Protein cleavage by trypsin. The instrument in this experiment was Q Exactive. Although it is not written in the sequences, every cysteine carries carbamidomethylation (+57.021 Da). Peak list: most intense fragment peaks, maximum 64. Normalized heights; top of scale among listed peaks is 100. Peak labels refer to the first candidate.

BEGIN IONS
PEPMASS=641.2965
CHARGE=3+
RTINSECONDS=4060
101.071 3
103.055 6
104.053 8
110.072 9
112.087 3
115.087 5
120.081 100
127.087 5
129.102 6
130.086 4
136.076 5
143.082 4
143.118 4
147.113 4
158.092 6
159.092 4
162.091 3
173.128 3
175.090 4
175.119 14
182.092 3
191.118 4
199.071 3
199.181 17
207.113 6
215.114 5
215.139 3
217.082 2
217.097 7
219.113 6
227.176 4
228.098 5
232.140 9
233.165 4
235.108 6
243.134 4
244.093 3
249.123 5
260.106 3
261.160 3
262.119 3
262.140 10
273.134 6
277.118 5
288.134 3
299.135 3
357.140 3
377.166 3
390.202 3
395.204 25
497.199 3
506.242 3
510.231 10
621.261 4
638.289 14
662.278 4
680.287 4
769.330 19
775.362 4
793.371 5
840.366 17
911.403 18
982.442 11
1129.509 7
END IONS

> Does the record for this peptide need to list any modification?
None to report.

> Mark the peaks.
y(1) +R at 175.12, y(2) +G at 232.14, y(3) +Y at 395.20, y(4) +D at 510.23, y(5) +Q at 638.29, y(6) +M at 769.33, y(7) +A at 840.37, y(8) +A at 911.40, y(9) +A at 982.44, y(10) +F at 1129.51, b(2) +FS at 235.11, b(7) at 680.29, b(8) +I at 793.37, y(1)-NH3 at 158.09, y(2)-NH3 at 215.11, y(5)-NH3 at 621.26, b(2)-H2O at 217.10, b(3)-H2O at 288.13, b(7)-H2O at 662.28, b(8)-H2O at 775.36, a(2) at 207.11, int. AA-CO at 115.09, int. AA at 143.08, int. FA-CO at 191.12, int. SE-H2O at 199.07, int. EI-CO at 215.14, int. SE at 217.08, int. FA at 219.11, int. IF-CO at 233.17, int. EI at 243.13, int. QD at 244.09, int. MQ at 260.11, int. IF at 261.16, int. EIF at 390.20, Imm-Q at 101.07, Imm-M at 104.05, Imm-R-NH3 at 112.09, Imm-F at 120.08, Imm-Y at 136.08

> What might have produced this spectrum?
1) FSASASEIFAAAMQDYGR [very strong]

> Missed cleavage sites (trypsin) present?
None were missed.

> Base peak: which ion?
Assignment for m/z 120.081: Imm-F, i.e. the immonium ion of phenylalanine.